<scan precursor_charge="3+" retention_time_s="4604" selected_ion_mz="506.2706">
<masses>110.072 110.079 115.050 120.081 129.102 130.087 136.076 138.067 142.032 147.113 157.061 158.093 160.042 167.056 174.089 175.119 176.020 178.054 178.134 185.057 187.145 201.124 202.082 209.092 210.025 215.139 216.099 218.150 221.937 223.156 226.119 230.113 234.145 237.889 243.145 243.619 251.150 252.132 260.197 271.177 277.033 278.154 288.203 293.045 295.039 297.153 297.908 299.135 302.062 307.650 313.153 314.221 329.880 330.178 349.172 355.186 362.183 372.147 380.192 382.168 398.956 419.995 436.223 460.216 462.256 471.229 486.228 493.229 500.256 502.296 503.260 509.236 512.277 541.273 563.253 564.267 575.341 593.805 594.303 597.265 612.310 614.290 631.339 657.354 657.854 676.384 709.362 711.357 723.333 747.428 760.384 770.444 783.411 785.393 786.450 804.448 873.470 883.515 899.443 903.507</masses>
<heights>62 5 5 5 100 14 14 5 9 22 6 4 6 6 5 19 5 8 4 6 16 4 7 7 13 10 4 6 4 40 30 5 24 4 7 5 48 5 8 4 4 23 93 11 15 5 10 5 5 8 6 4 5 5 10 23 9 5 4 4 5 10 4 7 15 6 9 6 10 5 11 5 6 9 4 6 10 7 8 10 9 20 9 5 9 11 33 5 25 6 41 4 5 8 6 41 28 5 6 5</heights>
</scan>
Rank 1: NKDQQVGATILDSK 99%
Formula: C63H109N19O24 | Theoretical neutral mass: 1515.7893 Da | Mass error: +0.5 ppm | Matched intensity: 29% | Residues whose order the peaks leave open: N1-K2, D3-Q4
Annotation:
m/z 147.113: y1
m/z 234.145: y2
m/z 349.172: y3
m/z 462.256: y4
m/z 575.341: y5
m/z 676.384: y6
m/z 747.428: y7
m/z 804.448: y8
m/z 903.507: y9
m/z 243.145: b2
m/z 486.228: b4
m/z 243.619: b4²⁺
m/z 614.290: b5
m/z 307.650: b5²⁺
m/z 129.102: y1-H2O
m/z 130.087: y1-NH3
m/z 226.119: b2-NH3
m/z 597.265: b5-NH3
m/z 299.135: b5-NH3²⁺
m/z 330.178: a3
m/z 230.113: GAT internal

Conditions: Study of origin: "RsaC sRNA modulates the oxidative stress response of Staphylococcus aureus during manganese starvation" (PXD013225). The biological material was derived from Staphylococcus aureus. Protein cleavage by trypsin.